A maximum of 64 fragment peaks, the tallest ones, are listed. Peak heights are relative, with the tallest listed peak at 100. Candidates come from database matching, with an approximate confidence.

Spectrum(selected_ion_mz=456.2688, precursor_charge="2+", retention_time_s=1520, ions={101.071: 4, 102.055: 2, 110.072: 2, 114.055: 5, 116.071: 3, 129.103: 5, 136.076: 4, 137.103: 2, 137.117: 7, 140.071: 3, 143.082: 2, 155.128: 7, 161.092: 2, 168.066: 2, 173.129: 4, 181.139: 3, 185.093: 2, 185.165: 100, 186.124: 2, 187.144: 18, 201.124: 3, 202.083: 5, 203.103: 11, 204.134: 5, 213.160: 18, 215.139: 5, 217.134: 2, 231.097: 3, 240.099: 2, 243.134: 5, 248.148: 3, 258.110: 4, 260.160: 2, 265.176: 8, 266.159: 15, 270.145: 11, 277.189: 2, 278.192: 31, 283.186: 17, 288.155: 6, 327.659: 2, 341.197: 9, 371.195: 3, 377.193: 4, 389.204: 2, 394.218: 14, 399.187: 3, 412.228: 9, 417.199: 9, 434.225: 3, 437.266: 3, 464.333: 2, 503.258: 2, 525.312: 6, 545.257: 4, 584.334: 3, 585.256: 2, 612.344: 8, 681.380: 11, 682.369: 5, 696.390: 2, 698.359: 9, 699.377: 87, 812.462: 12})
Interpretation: VISSIEQK[+8.0142] (favoured, 75%) or VLSSIEQK[+8.0142] (outside chance, 20%)
Peak labels under the best match:
101.07  imm Q
102.06  imm E
137.12  y1-18
155.13  y1
173.13  int. IS-28
185.17  a2
201.12  int. IS
213.16  b2
215.14  int. IE-28
240.10  int. EQ-18
243.13  int. IE
258.11  int. EQ
265.18  y2-18
266.16  y2-17
270.15  int. ISS-18
283.19  y2
288.16  int. ISS
371.20  int. IEQ
394.22  y3-18
412.23  y3
417.20  int. SSIE
525.31  y4
612.34  y5
699.38  y6
812.46  y7

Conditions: The sample was sourced from Homo sapiens. Experimental condition: strain: HAP1; material: cells; dose: 5 µM; time: 4 hours; extract: diGly (ubiquitin remnant) peptide enrichment. Proteolysis was carried out with trypsin. The spectra come from Q Exactive Plus, and fragmentation was by HCD.